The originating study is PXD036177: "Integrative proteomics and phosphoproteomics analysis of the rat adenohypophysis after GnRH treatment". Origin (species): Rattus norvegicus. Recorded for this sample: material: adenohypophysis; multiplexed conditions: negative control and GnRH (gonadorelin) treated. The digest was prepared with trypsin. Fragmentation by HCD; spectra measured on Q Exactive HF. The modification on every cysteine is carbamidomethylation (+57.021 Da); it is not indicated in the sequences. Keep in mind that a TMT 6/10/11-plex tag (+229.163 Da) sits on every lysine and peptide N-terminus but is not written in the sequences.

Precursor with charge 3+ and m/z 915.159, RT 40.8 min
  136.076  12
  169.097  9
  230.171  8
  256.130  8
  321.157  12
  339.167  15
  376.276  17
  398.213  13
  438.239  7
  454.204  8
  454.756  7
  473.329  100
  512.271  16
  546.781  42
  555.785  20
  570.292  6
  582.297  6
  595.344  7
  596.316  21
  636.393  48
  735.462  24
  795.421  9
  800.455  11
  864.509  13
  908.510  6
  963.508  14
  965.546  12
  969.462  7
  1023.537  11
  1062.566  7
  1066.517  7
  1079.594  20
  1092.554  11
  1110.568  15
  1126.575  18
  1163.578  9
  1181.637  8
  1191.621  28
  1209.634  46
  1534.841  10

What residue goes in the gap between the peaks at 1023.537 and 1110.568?
The distance between the peaks is 87.031, which fits the residue mass of serine (S), 87.032.

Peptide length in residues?
It contains 21 residues.

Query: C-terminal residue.
Residue: lysine (K).

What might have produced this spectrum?
LHDAELDSVPASTVNTEVYPK
Posterior probability: 0.99

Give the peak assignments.
136.076  Y immonium
169.097  int(PA)
230.171  intact tag
256.130  int(PAS)
376.276  y1
398.213  b5^2
454.756  b6^2
473.329  y2
512.271  b7^2
546.781  b8-H2O^2
555.785  b8^2
570.292  int(PASTVN)
595.344  b3
596.316  b9-H2O^2
636.393  y3
735.462  y4
795.421  b5
864.509  y5
908.510  b6
965.546  y6
1023.537  b7
1062.566  y7-NH3
1079.594  y7
1092.554  b8-H2O
1110.568  b8
1181.637  a9
1191.621  b9-H2O
1209.634  b9
1534.841  y12

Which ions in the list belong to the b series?
b3, b5, b6, b7, b8 and b9.

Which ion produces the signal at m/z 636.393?
The ion observed at m/z 636.393 is y3. It represents the last 3 residues (YPK), charge 1+.

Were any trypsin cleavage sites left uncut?
It has none.